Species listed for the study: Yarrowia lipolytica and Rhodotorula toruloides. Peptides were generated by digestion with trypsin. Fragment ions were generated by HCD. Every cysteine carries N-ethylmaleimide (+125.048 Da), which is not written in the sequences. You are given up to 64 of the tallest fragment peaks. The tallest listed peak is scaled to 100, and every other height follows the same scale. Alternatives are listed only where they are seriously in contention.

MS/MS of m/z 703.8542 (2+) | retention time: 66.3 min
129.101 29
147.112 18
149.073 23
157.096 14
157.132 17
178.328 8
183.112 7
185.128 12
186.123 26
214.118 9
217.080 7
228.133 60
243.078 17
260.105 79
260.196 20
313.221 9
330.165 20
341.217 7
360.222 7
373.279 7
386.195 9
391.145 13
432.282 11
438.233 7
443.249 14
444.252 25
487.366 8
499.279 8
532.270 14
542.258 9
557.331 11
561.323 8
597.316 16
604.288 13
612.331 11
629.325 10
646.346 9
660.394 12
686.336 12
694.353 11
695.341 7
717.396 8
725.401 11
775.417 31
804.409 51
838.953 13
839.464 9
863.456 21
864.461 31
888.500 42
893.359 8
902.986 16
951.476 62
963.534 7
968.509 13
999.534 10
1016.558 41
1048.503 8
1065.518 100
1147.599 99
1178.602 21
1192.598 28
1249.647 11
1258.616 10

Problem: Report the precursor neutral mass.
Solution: 1405.694 Da [(m/z − 1.00728) × 2].

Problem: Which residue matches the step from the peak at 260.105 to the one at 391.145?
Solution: Measured gap 131.040 versus residue mass 131.040: a match to methionine (M).

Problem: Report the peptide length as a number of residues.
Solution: The peptide is 12 residues long.

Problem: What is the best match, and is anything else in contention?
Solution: MQMQLDVETLAK, almost certain, 98%

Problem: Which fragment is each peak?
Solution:
147.112 → y1
432.282 → y4
561.323 → y5
660.394 → y6
775.417 → y7
888.500 → y8
1016.558 → y9
1147.599 → y10
260.105 → b2
391.145 → b3
129.101 → y1-H2O
313.221 → y3-H2O
999.534 → y9-NH3
629.325 → y11-H2O++
243.078 → b2-NH3
695.341 → parent-NH3++
330.165 → int(VET)
443.249 → int(VETL)
Likely also present: GVAINFVTNDDLK (2+, m/z 703.37): b2 157.096, b3 228.133, y2 260.196, b4 341.217, y5 604.288, y7 804.409, y8 951.476, y9 1065.518, y10 1178.602